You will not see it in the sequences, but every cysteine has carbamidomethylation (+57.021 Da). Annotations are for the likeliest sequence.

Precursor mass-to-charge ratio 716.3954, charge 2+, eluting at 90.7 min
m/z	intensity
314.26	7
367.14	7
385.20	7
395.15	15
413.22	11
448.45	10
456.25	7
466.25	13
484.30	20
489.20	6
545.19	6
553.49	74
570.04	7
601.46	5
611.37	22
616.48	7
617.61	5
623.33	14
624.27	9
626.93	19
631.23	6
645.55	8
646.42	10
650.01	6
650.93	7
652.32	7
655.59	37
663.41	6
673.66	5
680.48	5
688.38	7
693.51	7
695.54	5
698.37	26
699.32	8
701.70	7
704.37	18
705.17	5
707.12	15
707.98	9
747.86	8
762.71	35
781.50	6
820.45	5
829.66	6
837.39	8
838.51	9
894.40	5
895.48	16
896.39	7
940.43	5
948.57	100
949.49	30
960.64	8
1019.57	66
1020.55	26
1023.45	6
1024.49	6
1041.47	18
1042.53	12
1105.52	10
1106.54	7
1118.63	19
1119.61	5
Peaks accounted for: 623.33 (y5+), 948.57 (y8+), 1019.57 (y9+), 1118.63 (y10+), 616.48 (y11++), 314.26 (b3+), 413.22 (b4+), 484.30 (b5+), 395.15 (b4-H2O+), 466.25 (b5-H2O+), 385.20 (a4+), 456.25 (a5+), 781.50 (a8+), 949.49 (y8+ 13C), 1020.55 (y9+ 13C), 1119.61 (y10+ 13C)
What it could be:
  EALVAPLDFTSLR (confidence 0.99)
Calculated mass: 1430.7769 Da; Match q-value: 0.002; Measured neutral mass: 1430.776 Da; Order not fixed by the main ion series: E1-A2, P6-D8, F9-R13

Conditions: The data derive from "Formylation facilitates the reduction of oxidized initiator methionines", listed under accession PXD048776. This one is from Escherichia coli. For digestion, trypsin was used. Fragmentation method: CID. Fragment m/z values are accurate only to about 0.5.